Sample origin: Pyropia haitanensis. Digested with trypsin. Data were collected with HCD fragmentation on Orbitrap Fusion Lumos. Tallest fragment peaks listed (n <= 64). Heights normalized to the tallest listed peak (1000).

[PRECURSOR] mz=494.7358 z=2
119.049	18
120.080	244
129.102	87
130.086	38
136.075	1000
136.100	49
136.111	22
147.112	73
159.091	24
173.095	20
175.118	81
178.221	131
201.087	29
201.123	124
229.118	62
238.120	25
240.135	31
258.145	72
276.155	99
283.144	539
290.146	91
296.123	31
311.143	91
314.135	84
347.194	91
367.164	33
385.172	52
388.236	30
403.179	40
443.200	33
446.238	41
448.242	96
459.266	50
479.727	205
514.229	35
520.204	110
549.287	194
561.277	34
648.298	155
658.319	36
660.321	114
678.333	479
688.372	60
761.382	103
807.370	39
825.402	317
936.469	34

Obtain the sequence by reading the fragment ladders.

A neutral mass of 987.457 Da follows from the precursor at m/z 494.7358 with charge 2+.

y series from the C-terminal end, starting value H2O + H+ (19.018):
y1 147.112: +128.094 = K
y2 276.155: +129.043 = E
y3 347.194: +71.039 = A
y4 448.242: +101.048 = T
y5 549.287: +101.045 = T
y6 678.333: +129.046 = E
y7 825.402: +147.069 = F
Delta (MH+ - last y): 163.06 = Y

With a calculated mass of 987.455 Da, YFETTAEK is the matched peptide.

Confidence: very strong, 99%
Matched peaks: 136.08 is imm Y | 283.14 is a2 | 678.33 is y6 | 825.40 is y7 | 120.08 is imm F | 549.29 is y5 | 660.32 is y6-H2O | 276.16 is y2 | 448.24 is y4 | 311.14 is b2 | 347.19 is y3 | 129.10 is y1-H2O | 147.11 is y1 | 258.15 is y2-H2O | 130.09 is y1-NH3 | 201.09 is int AE